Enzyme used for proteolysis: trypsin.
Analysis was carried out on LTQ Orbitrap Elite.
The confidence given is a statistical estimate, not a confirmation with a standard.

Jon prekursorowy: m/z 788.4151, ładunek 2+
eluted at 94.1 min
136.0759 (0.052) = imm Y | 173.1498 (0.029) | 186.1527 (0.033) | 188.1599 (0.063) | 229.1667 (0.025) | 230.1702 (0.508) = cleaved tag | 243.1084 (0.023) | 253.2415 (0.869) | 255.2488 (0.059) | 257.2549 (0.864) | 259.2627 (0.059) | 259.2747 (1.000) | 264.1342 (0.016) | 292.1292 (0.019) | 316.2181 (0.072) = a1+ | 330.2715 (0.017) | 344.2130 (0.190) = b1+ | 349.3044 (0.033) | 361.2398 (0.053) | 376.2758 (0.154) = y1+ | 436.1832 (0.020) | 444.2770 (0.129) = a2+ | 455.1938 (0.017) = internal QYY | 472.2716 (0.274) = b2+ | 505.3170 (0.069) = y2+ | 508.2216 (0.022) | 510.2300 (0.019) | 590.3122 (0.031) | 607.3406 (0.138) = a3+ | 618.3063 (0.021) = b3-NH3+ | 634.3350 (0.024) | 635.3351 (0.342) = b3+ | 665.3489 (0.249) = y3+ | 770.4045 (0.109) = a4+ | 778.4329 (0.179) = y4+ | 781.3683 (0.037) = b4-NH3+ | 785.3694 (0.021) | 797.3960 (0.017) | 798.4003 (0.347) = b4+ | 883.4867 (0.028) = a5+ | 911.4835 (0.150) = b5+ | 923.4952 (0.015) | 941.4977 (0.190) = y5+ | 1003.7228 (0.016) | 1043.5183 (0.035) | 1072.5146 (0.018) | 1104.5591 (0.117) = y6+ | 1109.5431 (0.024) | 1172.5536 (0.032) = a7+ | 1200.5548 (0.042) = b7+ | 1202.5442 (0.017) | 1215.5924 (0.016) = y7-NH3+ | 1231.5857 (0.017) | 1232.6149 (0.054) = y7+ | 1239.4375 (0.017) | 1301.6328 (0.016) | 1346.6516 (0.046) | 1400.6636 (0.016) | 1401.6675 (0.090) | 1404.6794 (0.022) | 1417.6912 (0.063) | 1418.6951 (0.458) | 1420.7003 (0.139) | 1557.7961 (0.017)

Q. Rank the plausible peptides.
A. (+229.16)-NQYYIC(+57.02)EK(+229.16)
Probability: 99%
Alternatives: none

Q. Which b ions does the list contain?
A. b1, b2, b3, b4, b5 and b7.

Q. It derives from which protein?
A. C-type lectin superfamily 17 member A (MGAL_10B059487, A0A8B6EA68), residues 136 to 143.